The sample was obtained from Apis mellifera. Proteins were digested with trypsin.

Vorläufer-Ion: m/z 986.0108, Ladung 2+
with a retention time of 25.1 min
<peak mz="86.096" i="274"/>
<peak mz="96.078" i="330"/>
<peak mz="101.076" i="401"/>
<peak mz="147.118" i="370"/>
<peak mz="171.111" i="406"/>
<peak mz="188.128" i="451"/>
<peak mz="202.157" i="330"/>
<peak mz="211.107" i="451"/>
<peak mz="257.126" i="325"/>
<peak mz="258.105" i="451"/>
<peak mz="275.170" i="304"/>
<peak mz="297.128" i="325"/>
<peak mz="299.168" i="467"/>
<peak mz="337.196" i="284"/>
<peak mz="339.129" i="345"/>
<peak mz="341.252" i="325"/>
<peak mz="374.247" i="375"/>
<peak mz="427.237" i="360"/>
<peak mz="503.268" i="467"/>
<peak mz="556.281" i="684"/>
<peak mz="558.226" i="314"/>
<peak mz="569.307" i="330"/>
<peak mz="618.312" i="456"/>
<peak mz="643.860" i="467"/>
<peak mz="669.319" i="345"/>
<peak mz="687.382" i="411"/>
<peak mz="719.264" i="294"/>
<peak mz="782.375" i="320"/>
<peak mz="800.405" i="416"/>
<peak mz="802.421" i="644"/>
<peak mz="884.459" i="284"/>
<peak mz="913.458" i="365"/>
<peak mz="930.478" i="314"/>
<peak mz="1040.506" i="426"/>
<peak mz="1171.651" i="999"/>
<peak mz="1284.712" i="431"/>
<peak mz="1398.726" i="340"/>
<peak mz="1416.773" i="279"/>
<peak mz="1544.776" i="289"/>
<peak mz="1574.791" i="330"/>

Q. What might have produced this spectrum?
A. LGQQEMILQQALDEVQK
Probability: 0.99

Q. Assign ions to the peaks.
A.
m/z 147.118: y1
m/z 275.170: y2
m/z 374.247: y3
m/z 503.268: y4
m/z 618.312: y5
m/z 802.421: y7
m/z 930.478: y8
m/z 1171.651: y10
m/z 1284.712: y11
m/z 1544.776: y13
m/z 171.111: b2
m/z 299.168: b3
m/z 427.237: b4
m/z 556.281: b5
m/z 800.405: b7
m/z 913.458: b8
m/z 1040.506: y9-H2O
m/z 1398.726: y12-NH3
m/z 669.319: b6-H2O
m/z 782.375: b7-H2O
m/z 257.126: internal QQ
m/z 258.105: internal QE
m/z 86.096: immonium L/I